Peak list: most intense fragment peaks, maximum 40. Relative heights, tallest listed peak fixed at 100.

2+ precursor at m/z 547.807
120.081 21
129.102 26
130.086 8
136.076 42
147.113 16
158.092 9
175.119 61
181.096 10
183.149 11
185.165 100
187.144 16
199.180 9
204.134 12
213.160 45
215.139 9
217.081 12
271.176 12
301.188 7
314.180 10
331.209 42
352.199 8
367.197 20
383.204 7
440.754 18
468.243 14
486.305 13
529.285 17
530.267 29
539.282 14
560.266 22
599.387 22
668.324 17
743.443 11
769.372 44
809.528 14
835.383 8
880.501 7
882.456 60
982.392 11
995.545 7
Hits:
1) VIITEATYGK - very high, 99%
Calculated monoisotopic mass: 1093.6019 Da | Intensity explained: 53% | Backbone bonds with an ion: 9 of 9 | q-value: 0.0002 | Observed mass: 1093.599 Da | Order not shown by the fragments: none
Ion assignments: 129.10: y1-H2O | 130.09: y1-NH3 | 136.08: imm(Y) | 147.11: y1 | 185.17: a2 | 187.14: int IT-CO | 204.13: y2 | 213.16: b2 | 215.14: int IT | 367.20: y3 | 468.24: y4 | 539.28: y5 | 668.32: y6 | 769.37: y7 | 882.46: y8 | 995.55: y9

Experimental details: Experimental condition: organism: Metallosphaera javensis; material: whole cells; treatment: none (host monoculture). Protein cleavage by trypsin. Instrument = Orbitrap Exploris 480; fragmentation = HCD.